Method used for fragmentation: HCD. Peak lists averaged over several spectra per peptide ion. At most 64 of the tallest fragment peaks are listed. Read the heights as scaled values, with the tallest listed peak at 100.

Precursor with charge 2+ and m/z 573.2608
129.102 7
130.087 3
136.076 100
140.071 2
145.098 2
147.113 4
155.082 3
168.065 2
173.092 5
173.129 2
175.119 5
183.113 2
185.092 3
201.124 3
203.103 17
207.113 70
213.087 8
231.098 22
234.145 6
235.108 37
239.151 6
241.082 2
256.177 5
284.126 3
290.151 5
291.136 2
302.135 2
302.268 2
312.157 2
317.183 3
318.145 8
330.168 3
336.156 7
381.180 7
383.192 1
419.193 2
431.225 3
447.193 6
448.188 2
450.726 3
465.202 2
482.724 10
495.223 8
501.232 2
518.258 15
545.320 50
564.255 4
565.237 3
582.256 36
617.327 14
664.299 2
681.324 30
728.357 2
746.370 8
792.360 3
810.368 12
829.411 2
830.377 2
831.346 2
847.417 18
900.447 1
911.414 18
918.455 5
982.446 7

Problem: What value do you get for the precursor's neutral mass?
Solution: The neutral mass is 1144.507 Da, from (m/z − 1.00728) × 2.

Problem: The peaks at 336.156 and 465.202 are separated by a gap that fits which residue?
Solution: Peak-to-peak difference 129.046; matches glutamate (E), residue mass 129.043.

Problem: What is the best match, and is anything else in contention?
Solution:
1. YATEVSNM[Oxidation]SK (prob. 99%)

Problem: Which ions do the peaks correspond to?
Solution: 147.113 y1, 234.145 y2, 381.180 y3, 495.223 y4, 582.256 y5, 681.324 y6, 810.368 y7, 911.414 y8, 982.446 y9, 235.108 b2, 336.156 b3, 465.202 b4, 129.102 y1-H2O, 130.087 y1-NH3, 317.183 y3-CH4SO, 431.225 y4-CH4SO, 518.258 y5-CH4SO, 617.327 y6-CH4SO, 664.299 y6-NH3, 746.370 y7-CH4SO, 792.360 y7-H2O, 847.417 y8-CH4SO, 918.455 y9-CH4SO, 482.724 y9-H2O(2+), 318.145 b3-H2O, 447.193 b4-H2O, 207.113 a2, 145.098 AT-CO internal, 155.082 AT-H2O internal, 173.092 AT internal, 203.103 TE-CO internal, 213.087 TE-H2O internal, 231.098 TE internal, 284.126 ATE-H2O internal, 302.135 ATE internal, 312.157 TEV-H2O internal, 330.168 TEV internal, 448.188 VSNM[Oxidation] internal, 136.076 Imm-Y

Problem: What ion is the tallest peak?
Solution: Identity of m/z 136.076: Imm-Y - the immonium ion of tyrosine.

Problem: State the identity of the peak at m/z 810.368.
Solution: The peak at m/z 810.368 belongs to y7, i.e. the last 7 residues (EVSNMSK), charge 1+.

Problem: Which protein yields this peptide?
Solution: Flagellin (fliC, P04949), residues 461 to 470.